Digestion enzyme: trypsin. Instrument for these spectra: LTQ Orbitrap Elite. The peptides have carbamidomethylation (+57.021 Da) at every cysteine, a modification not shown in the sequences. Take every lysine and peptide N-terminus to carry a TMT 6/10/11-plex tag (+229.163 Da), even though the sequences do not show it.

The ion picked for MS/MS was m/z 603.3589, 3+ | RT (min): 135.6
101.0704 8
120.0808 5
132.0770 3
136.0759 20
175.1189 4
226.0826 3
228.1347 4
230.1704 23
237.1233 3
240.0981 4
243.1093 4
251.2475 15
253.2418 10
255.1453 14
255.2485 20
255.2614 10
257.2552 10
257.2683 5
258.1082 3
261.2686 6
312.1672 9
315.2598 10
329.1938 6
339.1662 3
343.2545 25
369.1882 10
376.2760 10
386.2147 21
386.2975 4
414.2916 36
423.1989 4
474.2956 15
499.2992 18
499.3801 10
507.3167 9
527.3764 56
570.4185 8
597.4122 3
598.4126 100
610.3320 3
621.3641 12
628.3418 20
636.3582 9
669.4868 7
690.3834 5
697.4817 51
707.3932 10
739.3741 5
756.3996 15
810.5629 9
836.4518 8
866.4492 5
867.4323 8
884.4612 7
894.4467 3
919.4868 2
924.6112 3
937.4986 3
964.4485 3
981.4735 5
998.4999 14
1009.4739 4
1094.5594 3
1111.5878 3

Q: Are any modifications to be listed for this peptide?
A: No modification to report.

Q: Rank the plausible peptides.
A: LAIAVLNQQEIGGPR
Confidence: secure

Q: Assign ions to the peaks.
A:
- Imm-Q, 101.0704
- y(1), 175.1189
- internal-LN, 228.1347
- cleaved tag, 230.1704
- internal-QE-H2O, 240.0981
- internal-NQ, 243.1093
- y(2)-NH3, 255.1453
- internal-QE, 258.1082
- y(3)-NH3, 312.1672
- a(1), 315.2598
- y(3), 329.1938
- b(1), 343.2545
- y(4)-NH3, 369.1882
- y(4), 386.2147
- a(2), 386.2975
- b(2), 414.2916
- y(5), 499.2992
- a(3), 499.3801
- b(3), 527.3764
- a(4), 570.4185
- b(4), 598.4126
- y(6)-H2O, 610.3320
- y(6), 628.3418
- a(5), 669.4868
- b(5), 697.4817
- y(7)-NH3, 739.3741
- y(7), 756.3996
- b(6), 810.5629
- y(8)-H2O, 866.4492
- y(8)-NH3, 867.4323
- y(8), 884.4612
- b(7), 924.6112
- y(9)-NH3, 981.4735
- y(9), 998.4999
- y(10)-NH3, 1094.5594
- y(10), 1111.5878
Looks chimeric with: LMFSQTYAEMK [z=3] - y(1) 376.2760, b(2) 474.2956, y(2) 507.3167, b(3) 621.3641, y(3) 636.3582, y(4) 707.3932, b(5) 836.4518, b(6) 937.4986